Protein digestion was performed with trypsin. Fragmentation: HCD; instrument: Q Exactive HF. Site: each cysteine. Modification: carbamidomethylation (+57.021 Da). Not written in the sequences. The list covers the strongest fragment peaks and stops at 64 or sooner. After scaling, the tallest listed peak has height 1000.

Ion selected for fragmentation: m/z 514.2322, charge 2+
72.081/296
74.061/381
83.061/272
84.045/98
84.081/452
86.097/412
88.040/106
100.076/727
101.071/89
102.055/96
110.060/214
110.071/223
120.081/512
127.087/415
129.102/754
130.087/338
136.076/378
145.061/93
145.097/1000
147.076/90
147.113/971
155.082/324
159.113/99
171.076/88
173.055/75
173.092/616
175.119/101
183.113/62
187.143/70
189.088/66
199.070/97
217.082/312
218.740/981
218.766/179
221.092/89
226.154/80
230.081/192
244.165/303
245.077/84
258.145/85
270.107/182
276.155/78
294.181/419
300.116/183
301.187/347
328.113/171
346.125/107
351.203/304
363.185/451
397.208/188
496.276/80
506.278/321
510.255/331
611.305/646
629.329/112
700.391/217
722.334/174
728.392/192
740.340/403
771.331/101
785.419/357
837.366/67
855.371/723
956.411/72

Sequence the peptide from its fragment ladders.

The uncharged mass of the precursor at m/z 514.2322 (2+) is 1026.450 Da.

y ladder, starting at 19.018 for water plus a proton, read from the C-terminus:
y1 147.113: +128.095 = K
y2 276.155: +129.042 = E
y3 363.185: +87.030 = S
y4 510.255: +147.070 = F
y5 611.305: +101.050 = T
y6 740.340: +129.035 = a gap consistent with E
y7 855.371: +115.031 = D
y8 956.411: +101.040 = T
From the last y ion up to MH+: 71.05 = A

So far the sequence reads ATD<129.035>TFSEK, with masses in place of the unread parts.

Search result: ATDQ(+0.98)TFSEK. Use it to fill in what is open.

129.035: Q(+0.98), 129.043 by calculation
Total: 1026.451 Da calculated, 1026.450 Da from the precursor.

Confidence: 99%
Fragment ions: 74.061 (immonium T), 84.045 (immonium E-H2O), 84.081 (immonium K-NH3), 88.040 (immonium D), 102.055 (immonium E), 120.081 (immonium F), 129.102 (y1-H2O), 130.087 (y1-NH3), 145.097 (a2), 147.113 (y1), 155.082 (b2-H2O), 173.092 (b2), 258.145 (y2-H2O), 270.107 (b3-H2O), 276.155 (y2), 328.113 (internal-TDQ(+0.98)-H2O), 346.125 (internal-TDQ(+0.98)), 363.185 (y3), 510.255 (y4), 611.305 (y5), 722.334 (y6-H2O), 740.340 (y6), 837.366 (y7-H2O), 855.371 (y7), 956.411 (y8)